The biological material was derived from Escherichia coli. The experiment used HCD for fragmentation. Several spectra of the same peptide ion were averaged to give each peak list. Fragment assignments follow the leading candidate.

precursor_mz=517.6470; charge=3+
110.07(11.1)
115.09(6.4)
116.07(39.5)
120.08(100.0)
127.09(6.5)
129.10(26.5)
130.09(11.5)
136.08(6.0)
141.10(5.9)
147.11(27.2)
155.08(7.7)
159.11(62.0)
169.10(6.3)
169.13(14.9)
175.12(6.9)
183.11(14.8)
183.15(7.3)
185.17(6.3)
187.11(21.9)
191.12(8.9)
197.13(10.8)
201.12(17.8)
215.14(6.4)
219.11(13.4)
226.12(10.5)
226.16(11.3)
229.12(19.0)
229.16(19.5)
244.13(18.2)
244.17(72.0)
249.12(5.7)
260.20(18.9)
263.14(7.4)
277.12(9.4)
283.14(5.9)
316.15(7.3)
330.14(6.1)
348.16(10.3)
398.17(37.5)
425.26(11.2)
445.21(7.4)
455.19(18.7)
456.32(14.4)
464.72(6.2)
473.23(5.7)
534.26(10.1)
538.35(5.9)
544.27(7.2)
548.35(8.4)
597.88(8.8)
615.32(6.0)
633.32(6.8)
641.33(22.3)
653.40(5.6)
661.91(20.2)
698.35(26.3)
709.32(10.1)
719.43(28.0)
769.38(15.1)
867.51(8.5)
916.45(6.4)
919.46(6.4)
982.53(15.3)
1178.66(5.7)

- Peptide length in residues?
  A total of 13 residues.

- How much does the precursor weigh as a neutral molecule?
  A neutral mass of 1549.919 Da follows from (m/z − 1.00728) × 3.

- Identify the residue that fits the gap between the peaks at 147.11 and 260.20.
  A residue mass of 113.08, that of leucine or isoleucine (L/I), matches the observed gap of 113.09.

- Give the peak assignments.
  719.43 = y12++, 147.11 = y1, 129.10 = y1-H2O, 661.91 = y11++, 229.12 = b2, 260.20 = y2, 201.12 = a2, 456.32 = y4, 130.09 = y1-NH3, 597.88 = y10++, 548.35 = y9++, 653.40 = y11-NH3++

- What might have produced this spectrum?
  LDQVLRELQPVLK [almost certain, 98%]

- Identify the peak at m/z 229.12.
  Assignment for m/z 229.12: b2, i.e. the first 2 residues (LD), charge 1+.

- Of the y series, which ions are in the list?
  y1, y2, y4, y9, y10, y11 and y12.